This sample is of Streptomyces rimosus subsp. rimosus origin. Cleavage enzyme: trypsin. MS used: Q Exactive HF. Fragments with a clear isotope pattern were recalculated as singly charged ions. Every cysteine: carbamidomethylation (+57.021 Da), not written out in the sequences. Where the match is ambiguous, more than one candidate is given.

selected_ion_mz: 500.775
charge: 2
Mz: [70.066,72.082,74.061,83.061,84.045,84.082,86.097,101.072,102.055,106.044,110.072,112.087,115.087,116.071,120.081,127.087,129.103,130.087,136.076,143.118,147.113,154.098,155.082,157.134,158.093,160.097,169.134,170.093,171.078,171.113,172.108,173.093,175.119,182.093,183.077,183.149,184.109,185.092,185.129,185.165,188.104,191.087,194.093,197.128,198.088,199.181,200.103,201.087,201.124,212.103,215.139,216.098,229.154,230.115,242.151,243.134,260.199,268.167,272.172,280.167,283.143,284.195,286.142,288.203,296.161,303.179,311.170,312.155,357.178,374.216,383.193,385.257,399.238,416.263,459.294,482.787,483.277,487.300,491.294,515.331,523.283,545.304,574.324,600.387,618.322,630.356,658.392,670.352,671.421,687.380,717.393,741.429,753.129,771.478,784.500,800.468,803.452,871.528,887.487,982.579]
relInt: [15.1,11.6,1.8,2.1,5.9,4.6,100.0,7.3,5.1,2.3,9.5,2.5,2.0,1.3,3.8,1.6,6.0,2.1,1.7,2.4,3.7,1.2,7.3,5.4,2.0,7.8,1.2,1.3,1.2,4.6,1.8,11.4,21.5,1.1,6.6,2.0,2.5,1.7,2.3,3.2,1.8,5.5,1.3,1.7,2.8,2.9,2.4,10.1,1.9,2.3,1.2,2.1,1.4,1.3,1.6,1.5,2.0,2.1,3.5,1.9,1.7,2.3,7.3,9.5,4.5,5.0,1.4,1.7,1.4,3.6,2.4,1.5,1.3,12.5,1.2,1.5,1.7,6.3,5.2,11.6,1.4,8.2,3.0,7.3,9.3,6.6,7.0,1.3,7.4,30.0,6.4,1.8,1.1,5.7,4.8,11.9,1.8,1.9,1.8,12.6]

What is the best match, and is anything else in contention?
EALGDVLQR
Confidence: high, 99%

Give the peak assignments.
| m/z | ion |
|---|---|
| 175.119 | y1 +R |
| 303.179 | y2 +Q |
| 416.263 | y3 +L |
| 515.331 | y4 +V |
| 630.356 | y5 +D |
| 687.380 | y6 +G |
| 800.468 | y7 +L |
| 201.087 | b2 +EA |
| 158.093 | y1-NH3 |
| 399.238 | y3-NH3 |
| 670.352 | y6-NH3 |
| 183.077 | b2-H2O |
| 296.161 | b3-H2O |
| 102.055 | a1 |
| 173.093 | a2 |
| 143.118 | int LG-CO |
| 157.134 | int AL-CO |
| 171.113 | int LG |
| 185.129 | int AL |
| 242.151 | int LQ |
| 286.142 | int LGD |
| 357.178 | int ALGD |
| 72.082 | imm(V) |
| 84.045 | imm(E-H2O) |
| 86.097 | imm(L/I) |
| 101.072 | imm(Q) |
| 112.087 | imm(R-NH3) |